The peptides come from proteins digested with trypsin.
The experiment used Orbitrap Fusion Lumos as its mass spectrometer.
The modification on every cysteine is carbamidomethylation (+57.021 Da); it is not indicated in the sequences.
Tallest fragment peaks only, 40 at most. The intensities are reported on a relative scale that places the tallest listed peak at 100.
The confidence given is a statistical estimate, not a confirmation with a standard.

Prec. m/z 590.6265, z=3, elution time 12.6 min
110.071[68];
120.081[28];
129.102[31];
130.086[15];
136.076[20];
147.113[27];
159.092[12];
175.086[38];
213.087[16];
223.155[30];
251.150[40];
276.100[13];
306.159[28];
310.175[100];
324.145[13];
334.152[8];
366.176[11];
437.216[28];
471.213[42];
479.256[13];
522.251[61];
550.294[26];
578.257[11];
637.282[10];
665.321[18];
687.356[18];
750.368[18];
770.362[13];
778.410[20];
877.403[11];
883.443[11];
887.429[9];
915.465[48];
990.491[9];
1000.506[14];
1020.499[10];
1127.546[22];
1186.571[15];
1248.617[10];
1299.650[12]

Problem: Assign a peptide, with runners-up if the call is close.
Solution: FWHIADLHLDPDYK
Probability: 99%

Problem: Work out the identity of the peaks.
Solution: imm H at 110.071, imm F at 120.081, y1-H2O at 129.102, y1-NH3 at 130.086, imm Y at 136.076, y1 at 147.113, imm W at 159.092, internal-DP at 213.087, internal-HI-CO at 223.155, internal-HI at 251.150, a2 at 306.159, y2 at 310.175, internal-WH at 324.145, b2 at 334.152, internal-DLH at 366.176, internal-HIAD at 437.216, b3 at 471.213, internal-DLHL at 479.256, y4 at 522.251, y5 at 637.282, y6 at 750.368, b6 at 770.362, b7 at 883.443, y7 at 887.429, y8 at 1000.506, b8 at 1020.499, y10 at 1186.571, b10 at 1248.617, y11 at 1299.650

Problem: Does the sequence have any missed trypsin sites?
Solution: None present.

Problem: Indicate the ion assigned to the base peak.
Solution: At m/z 310.175 the ion is y2, which denotes the last 2 residues (YK), charge 1+.

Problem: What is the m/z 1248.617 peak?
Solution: For m/z 1248.617, the assignment is b10: the first 10 residues (FWHIADLHLD), charge 1+.